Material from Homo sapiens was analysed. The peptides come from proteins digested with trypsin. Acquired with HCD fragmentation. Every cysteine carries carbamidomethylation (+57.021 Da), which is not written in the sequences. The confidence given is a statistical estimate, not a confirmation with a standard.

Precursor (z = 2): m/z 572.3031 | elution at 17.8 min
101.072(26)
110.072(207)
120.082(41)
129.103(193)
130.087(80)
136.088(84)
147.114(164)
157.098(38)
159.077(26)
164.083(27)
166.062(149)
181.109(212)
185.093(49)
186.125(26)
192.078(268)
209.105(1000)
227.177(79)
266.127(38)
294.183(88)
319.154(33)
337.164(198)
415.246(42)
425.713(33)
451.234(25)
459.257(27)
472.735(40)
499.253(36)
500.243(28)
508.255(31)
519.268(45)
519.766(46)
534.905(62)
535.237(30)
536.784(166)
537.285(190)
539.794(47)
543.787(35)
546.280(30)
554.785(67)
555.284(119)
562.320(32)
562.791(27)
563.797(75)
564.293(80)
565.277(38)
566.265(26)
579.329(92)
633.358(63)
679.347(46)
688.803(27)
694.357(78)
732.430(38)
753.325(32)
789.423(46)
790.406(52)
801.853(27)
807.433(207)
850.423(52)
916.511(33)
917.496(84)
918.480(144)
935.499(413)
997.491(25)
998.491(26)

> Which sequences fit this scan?
AHQIDREFK
Estimated confidence: 99%
Next best: none close

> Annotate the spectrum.
147.114 y1
294.183 y2
579.329 y4
694.357 y5
807.433 y6
935.499 y7
536.784 y8(2+)
209.105 b2
337.164 b3
565.277 b5
850.423 b7
425.713 b7(2+)
997.491 b8
499.253 b8(2+)
129.103 y1-H2O
130.087 y1-NH3
789.423 y6-H2O
917.496 y7-H2O
918.480 y7-NH3
319.154 b3-H2O
181.109 a2
266.127 internal HQ
101.072 imm. Q
110.072 imm. H
120.082 imm. F
537.285 y8(2+) iso1
998.491 b8 iso1

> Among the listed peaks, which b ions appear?
b2, b3, b5, b7 and b8.